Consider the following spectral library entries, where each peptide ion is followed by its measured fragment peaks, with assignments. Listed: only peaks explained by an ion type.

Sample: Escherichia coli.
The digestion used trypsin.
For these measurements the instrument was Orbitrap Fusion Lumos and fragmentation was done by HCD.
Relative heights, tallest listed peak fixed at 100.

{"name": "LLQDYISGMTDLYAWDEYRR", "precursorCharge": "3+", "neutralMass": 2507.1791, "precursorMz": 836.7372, "peakList": [[199.181,27.3,"a(2)"],[227.176,17.4,"b(2)"],[242.151,5.1,"int. LQ"],[244.093,9.2,"int. QD"],[355.235,9.1,"b(3)"],[357.178,4.8,"int. LQD"],[392.183,5.8,"int. DYI"],[407.157,7.8,"int. QDY"],[470.262,9.5,"b(4)"],[605.331,5.7,"a(5)"],[623.328,7.3,"y(4)"],[633.326,12.7,"b(5)"],[636.314,12.1,"y(9)^2"],[744.352,5.1,"y(11)^2"],[746.411,7.0,"b(6)"],[761.347,19.0,"y(18)^3"],[809.873,5.3,"y(12)^2"],[831.063,5.7,"p-NH3^3"],[838.383,37.2,"y(13)^2"],[881.899,100.0,"y(14)^2"],[938.442,57.2,"y(15)^2"],[1019.973,40.7,"y(16)^2"],[1077.487,59.0,"y(17)^2"],[1133.005,19.1,"y(18)-NH3^2"],[1141.516,54.7,"y(18)^2"]]}
Certainty: 0.99

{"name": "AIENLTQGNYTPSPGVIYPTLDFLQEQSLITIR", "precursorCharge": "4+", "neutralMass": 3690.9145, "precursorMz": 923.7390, "peakList": [[157.134,16.1,"a(2)"],[175.119,38.5,"y(1)"],[254.151,14.9,"int. PGV"],[288.204,18.6,"y(2)"],[389.252,100.0,"y(3)"],[427.220,25.2,"int. PTLD"],[502.337,55.3,"y(4)"],[530.299,13.6,"int. PGVIY"],[535.306,12.8,"y(9)-H2O^2"],[541.300,30.2,"b(5)"],[551.321,31.8,"int. PSPGVI"],[615.421,21.7,"y(5)"],[702.454,43.3,"y(6)"],[770.408,17.1,"b(7)"],[830.513,46.5,"y(7)"],[887.494,48.3,"y(15)^2"],[941.473,17.9,"b(9)"],[959.555,55.1,"y(8)"],[969.026,34.7,"y(16)^2"],[1087.615,57.4,"y(9)"],[1104.536,34.4,"b(10)"],[1152.140,25.0,"y(20)^2"],[1152.642,45.3,"y(20)^2+i"],[1187.573,18.2,"b(11)-H2O"],[1188.563,19.1,"b(11)-NH3"],[1200.698,16.3,"y(10)"],[1205.583,55.4,"b(11)"],[1244.184,52.8,"y(22)^2"],[1389.672,20.9,"b(13)"],[1462.796,13.2,"y(12)"],[1773.979,17.4,"y(15)"]]}
Certainty: 0.99